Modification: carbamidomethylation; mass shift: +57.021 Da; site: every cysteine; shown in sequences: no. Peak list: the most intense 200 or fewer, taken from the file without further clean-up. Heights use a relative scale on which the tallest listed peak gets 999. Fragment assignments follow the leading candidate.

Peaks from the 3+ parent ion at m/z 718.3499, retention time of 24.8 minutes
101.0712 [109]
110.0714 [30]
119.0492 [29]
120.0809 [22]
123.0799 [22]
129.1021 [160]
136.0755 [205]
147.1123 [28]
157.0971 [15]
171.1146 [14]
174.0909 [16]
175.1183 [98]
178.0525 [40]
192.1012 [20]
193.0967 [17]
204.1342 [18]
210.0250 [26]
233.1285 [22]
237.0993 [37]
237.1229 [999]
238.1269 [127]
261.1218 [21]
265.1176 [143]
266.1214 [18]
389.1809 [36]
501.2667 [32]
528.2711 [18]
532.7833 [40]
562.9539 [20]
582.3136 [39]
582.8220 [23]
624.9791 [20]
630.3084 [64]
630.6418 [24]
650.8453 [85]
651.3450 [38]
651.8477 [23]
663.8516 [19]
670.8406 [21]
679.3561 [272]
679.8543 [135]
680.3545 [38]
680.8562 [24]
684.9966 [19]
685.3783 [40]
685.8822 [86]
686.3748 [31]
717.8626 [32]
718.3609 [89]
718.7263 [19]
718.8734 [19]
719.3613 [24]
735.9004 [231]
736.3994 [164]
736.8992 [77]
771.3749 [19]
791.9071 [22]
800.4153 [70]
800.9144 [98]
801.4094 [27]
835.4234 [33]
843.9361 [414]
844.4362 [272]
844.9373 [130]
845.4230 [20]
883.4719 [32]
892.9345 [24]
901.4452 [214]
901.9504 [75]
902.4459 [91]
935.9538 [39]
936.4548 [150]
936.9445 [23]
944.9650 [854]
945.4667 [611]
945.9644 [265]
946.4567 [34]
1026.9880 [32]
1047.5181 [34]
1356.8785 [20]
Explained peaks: y1 = 175.1183, y9(2+) = 532.7833, y10(2+) = 582.3136, y11(2+) = 650.8453, y12(2+) = 679.3561, y13(2+) = 735.9004, y14(2+) = 800.4153, y15(2+) = 843.9361, y16(2+) = 901.4452, y17(2+) = 944.9650, y17(3+) = 630.3084, b2 = 265.1176, y12-NH3(2+) = 670.8406, y14-NH3(2+) = 791.9071, y15-NH3(2+) = 835.4234, y16-NH3(2+) = 892.9345, y17-H2O(2+) = 935.9538, y17-NH3(2+) = 936.4548, a2 = 237.1229, VG-CO internal = 129.1021, VG internal = 157.0971, imm. Q = 101.0712, imm. H = 110.0714, imm. Y = 136.0755, a2 13C = 238.1269, b2 13C = 266.1214, y17(3+) 13C = 630.6418, y11(2+) 13C = 651.3450, y11(2+) 13C2 = 651.8477, y12(2+) 13C = 679.8543, y12(2+) 13C2 = 680.3545, y12(2+) 13C3 = 680.8562, y13(2+) 13C = 736.3994, y13(2+) 13C2 = 736.8992, y14(2+) 13C = 800.9144, y14(2+) 13C2 = 801.4094, y15(2+) 13C = 844.4362, y15(2+) 13C2 = 844.9373, y16(2+) 13C = 901.9504, y16(2+) 13C2 = 902.4459, y17(2+) 13C = 945.4667, y17(2+) 13C2 = 945.9644
Rank 1: TYSDSELGHVGSYLQGQRR (0.99)
Modifications: none
Elemental formula: C91H141N29O32
Calculated monoisotopic mass: 2152.0297 Da
Error: -0.9 ppm
Matched intensity: 86%

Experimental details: The sample was sourced from Homo sapiens. Cleaved with trypsin. Dissociation method: HCD.